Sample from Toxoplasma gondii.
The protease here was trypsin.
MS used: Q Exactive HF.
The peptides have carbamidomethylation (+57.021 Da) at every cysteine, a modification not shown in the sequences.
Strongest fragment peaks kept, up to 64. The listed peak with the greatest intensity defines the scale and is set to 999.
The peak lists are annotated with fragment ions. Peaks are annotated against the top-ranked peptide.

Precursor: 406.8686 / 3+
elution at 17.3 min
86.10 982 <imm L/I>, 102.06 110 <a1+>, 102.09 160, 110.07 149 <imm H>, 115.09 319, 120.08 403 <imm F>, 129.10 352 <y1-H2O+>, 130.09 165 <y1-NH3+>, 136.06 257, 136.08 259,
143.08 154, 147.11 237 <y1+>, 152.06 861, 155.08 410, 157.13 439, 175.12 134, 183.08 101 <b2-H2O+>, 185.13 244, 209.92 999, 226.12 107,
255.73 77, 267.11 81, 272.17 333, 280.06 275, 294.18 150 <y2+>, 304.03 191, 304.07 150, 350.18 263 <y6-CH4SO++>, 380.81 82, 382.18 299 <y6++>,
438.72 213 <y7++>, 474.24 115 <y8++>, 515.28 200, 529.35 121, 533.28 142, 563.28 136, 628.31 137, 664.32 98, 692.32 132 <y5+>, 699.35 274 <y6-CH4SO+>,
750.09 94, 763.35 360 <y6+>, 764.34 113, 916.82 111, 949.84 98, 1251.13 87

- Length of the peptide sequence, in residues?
  11 residues.

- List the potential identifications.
  EAAALAM(+15.99)NHFK (prob. 99%)

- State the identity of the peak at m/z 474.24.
  The ion y8++ accounts for m/z 474.24: the last 8 residues (ALAMNHFK), charge 2+.

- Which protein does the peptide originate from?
  Aminopeptidase N, putative (TGME49_224350, S8G5K8), residues 1238 to 1248.

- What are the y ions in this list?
  y1, y2, y5, y6, y7 and y8.